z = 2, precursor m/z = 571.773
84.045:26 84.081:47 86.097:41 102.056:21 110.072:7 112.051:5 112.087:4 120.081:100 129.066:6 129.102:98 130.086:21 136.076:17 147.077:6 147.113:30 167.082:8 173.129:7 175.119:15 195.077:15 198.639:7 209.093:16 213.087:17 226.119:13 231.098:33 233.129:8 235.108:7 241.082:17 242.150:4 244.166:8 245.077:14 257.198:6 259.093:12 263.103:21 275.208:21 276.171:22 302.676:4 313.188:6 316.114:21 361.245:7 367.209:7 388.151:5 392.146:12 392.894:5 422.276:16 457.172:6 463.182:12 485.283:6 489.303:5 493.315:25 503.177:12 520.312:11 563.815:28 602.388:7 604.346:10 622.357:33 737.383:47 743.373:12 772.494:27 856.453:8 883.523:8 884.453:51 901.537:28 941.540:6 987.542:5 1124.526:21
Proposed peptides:
- EEFDEAFKK: 99%
Modifications: none
Elemental formula: C52H75N11O18
Calculated mass: 1141.5292 Da
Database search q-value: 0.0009
Source protein: Alanine--tRNA ligase (alaS, A0A0B7GYM9)
Neutral mass: 1141.531 Da
Residues whose order the peaks leave open: none
Annotated peaks:
  120.081 imm. F
  129.102 y1-H2O
  884.453 y7
  737.383 y6
  84.081 imm. K-NH3
  622.357 y5
  231.098 a2
  147.113 y1
  84.045 imm. E-H2O
  493.315 y4
  275.208 y2
  130.086 y1-NH3
  316.114 internal DEA
  102.056 a1
  241.082 b2-H2O
  422.276 y3
  463.182 internal FDEA
  259.093 b2
  392.146 internal EFD
  503.177 b4-H2O
  604.346 y5-H2O
  257.198 y2-H2O
  388.151 b3-H2O
  302.676 y5-H2O^2
Looks chimeric with: NKEGLLQTLK/2 at m/z 572.34, with y3 361.245, y4 489.303, y5 602.388, y7 772.494, y8 901.537

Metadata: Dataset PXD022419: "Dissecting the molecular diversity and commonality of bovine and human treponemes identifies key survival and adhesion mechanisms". The sample: organism: Treponema phagedenis; material: cell pellet. Proteins were proteolysed with trypsin. The peptides were measured on Q Exactive.